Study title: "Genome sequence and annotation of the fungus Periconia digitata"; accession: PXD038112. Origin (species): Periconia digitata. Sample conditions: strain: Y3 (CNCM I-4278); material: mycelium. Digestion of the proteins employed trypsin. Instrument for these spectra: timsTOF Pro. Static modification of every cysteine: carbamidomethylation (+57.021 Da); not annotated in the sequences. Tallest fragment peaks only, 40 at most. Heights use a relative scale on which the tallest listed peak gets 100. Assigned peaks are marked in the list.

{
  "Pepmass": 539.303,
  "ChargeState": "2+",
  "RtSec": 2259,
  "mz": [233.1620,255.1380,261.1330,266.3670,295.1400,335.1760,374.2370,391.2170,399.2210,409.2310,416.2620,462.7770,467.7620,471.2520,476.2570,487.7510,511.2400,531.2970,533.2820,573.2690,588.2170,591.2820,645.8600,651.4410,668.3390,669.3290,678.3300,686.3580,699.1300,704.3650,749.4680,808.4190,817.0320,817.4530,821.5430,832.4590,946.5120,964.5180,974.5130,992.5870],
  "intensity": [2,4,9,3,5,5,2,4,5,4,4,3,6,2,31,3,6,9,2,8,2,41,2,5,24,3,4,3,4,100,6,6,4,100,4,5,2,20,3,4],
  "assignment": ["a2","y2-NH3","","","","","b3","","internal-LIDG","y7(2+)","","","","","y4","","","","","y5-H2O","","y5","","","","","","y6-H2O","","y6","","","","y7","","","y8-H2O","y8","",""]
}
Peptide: LFLIDGFPR, probability 0.99
Modified residues: none; Bonds covered: 5 of 8; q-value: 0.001; Source protein: Uridylate kinase (PDIGIT_LOCUS14908, A0A9W4URJ4); Location: 106-114; Neutral mass: 1076.591 Da; Residues the ladder does not order: G6-R9